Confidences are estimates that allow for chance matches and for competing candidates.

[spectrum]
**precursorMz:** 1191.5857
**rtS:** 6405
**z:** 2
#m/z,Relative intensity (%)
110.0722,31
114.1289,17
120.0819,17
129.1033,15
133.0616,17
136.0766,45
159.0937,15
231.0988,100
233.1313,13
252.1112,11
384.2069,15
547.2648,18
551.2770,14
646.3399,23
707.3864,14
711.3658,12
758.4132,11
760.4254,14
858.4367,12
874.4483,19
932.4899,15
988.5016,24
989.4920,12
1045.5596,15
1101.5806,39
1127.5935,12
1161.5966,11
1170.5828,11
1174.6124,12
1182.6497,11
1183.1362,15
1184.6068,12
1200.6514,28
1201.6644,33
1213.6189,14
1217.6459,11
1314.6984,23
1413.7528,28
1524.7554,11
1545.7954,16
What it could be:
* VFHYVLDNLVNVMNGYC[+57.0215]LPD (fairly confident, 90%)
Modified residues: carbamidomethylation on C17
Chemical formula: C108H160N26O31S2
Calculated mass: 2381.1184 Da
Precursor error: +16.1 ppm
Backbone bonds with an ion: 11 of 19
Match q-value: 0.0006
Termini: one end was not made by the enzyme
Assigned peaks:
- 231.10: y2
- 384.21: b3
- 547.26: b4
- 646.34: b5
- 874.45: b7
- 988.50: b8
- 1101.58: b9
- 1200.65: b10
- 1314.70: b11
- 1413.75: b12
- 707.39: b12(2+)
- 858.44: b15(2+)
- 1182.65: b10-H2O
- 110.07: Imm-H
- 120.08: Imm-F
- 136.08: Imm-Y
- 1201.66: b10 iso1

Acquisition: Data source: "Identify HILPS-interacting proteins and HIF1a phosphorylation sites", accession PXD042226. Species of origin: Homo sapiens. Biotinylated RNA pull-downs run on SDS-PAGE, whole-lane gel slices excised; kinase reactions (PLK1, GST-HIF1a, cold ATP, 30°C 1 h) run on SDS-PAGE, GST-HIF1a bands excised; in-gel digestion, LC-MS/MS on Q Exactive. Recorded for this sample: material: RNA pull-down eluate; treatment: bait: biotinylated antisense HILPS RNA (control). The digest was prepared with trypsin. MS/MS on Q Exactive, fragmentation by HCD.